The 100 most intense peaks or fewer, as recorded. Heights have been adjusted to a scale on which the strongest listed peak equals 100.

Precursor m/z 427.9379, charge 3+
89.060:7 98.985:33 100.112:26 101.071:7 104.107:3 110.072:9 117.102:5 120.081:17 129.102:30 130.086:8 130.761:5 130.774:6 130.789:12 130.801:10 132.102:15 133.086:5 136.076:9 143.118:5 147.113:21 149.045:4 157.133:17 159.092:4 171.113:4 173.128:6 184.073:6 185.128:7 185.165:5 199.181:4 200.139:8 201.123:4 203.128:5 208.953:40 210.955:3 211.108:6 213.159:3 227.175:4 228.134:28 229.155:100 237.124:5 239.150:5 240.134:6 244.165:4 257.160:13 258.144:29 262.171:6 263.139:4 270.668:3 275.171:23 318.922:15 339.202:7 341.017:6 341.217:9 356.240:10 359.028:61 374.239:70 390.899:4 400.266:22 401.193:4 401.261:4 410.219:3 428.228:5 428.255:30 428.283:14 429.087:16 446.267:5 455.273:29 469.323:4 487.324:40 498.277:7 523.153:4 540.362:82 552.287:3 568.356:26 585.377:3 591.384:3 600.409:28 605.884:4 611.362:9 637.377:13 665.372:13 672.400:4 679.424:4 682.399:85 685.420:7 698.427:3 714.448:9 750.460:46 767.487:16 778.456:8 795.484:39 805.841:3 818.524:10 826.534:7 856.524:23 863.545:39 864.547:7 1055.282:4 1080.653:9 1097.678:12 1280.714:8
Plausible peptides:
#1 ALRNINLIVQK (99%)
Modified residues: none
Calculated mass: 1280.7929 Da
Share of listed intensity explained: 43%
Precursor neutral mass: 1280.792 Da
Residues the ladder does not order: R3-N4
Assigned peaks: immonium Q (101.071), y1-H2O (129.102), y1-NH3 (130.086), y1 (147.113), a2 (157.133), b2 (185.128), y4++ (244.165), y2-H2O (257.160), y2-NH3 (258.144), y2 (275.171), int INL (341.217), y3 (374.239), b4 (455.273), y4 (487.324), int RNIN (498.277), a5 (540.362), b5 (568.356), y5 (600.409), y10++ (605.884), b6-NH3 (665.372), b6 (682.399), y6 (714.448), a7 (767.487), b7-NH3 (778.456), b7 (795.484), y9-NH3 (1080.653), y9 (1097.678)

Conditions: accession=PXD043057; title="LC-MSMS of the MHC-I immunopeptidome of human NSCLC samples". Origin (species): Homo sapiens. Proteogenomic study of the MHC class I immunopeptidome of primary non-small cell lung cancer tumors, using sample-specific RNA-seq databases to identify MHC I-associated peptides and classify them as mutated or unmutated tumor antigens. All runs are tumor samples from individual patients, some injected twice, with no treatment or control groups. Conditions of this sample: material: lung tumor tissue; clinical group: non-small cell lung carcinoma; extract: MHC class I immunoprecipitation (W6/32), eluted peptides. Was there a digestion step? No, the peptides were measured without protease treatment. Run on orbitrap.